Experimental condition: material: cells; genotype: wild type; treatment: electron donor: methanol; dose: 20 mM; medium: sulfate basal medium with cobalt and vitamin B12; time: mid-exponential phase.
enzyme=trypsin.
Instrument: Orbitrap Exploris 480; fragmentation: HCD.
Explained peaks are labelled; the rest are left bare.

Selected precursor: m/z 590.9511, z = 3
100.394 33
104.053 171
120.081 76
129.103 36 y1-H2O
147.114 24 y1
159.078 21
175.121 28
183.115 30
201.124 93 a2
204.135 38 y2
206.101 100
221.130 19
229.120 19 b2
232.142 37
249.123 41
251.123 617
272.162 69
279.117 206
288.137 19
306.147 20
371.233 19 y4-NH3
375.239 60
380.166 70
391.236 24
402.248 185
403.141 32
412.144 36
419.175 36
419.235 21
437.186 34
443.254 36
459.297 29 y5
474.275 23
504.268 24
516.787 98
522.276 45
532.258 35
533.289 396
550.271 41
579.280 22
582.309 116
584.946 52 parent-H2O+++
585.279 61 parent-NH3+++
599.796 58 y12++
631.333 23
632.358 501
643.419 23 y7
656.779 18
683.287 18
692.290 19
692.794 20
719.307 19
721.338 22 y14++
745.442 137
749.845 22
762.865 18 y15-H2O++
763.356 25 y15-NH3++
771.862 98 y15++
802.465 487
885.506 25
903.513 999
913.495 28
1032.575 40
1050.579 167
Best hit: EVTNEPDYAAALAALGK and a potassium ion in place of a proton (+37.956 Da), position not fixed by the fragments (0.35) or something unlisted (0.65)
Precursor neutral mass: 1769.831 Da